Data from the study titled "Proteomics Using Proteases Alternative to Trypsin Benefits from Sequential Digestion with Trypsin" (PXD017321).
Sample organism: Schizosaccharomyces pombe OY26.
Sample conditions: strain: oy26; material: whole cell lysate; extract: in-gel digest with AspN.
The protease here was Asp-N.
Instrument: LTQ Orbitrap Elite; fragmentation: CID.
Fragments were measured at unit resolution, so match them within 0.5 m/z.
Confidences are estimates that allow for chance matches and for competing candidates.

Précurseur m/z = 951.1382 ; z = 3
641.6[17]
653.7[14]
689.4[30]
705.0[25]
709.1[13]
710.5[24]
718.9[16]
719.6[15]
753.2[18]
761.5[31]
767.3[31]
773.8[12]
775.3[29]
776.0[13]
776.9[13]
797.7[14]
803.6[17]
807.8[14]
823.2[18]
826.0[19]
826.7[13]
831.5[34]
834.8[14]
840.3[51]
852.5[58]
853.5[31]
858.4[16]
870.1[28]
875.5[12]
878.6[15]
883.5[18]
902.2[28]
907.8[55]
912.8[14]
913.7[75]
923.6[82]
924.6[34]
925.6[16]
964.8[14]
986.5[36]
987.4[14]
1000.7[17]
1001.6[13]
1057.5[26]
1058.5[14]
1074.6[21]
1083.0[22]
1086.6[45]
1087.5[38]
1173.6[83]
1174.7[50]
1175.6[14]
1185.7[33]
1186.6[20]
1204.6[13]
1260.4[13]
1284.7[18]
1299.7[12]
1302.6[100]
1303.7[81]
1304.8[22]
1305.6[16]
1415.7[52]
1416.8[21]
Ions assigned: 689.4 y6; 718.9 b13^2+; 775.3 b14^2+; 776.9 y13^2+; 852.5 y7; 853.5 y7 M+1; 858.4 b8; 870.1 y23^3+; 883.5 b16^2+; 907.8 b24^3+; 923.6 y8; 924.6 y8 M+1; 986.5 b9; 987.4 b9 M+1; 1000.7 b18^2+; 1057.5 b10; 1058.5 b10 M+1; 1086.6 y9; 1087.5 y9 M+1; 1173.6 y10; 1174.7 y10 M+1; 1185.7 b11; 1186.6 b11 M+1; 1284.7 y11-H2O; 1299.7 b12; 1302.6 y11; 1303.7 y11 M+1; 1415.7 y12; 1416.8 y12 M+1
Candidates:
1) DEAESGRIQAKNHLESYAYSLRNSL | 0.99
Modified residues: none; Molecular formula: C121H191N37O43; Calculated mass: 2850.3896 Da; Matched intensity: 60%; Bonds covered: 14 of 24; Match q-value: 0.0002; Protein match: Probable heat shock protein ssa2 (ssa2, O59855); Position in protein: 527-551; Organism: Schizosaccharomyces pombe; Residues whose order the peaks leave open: D1-E2, A3-I8, S20-S24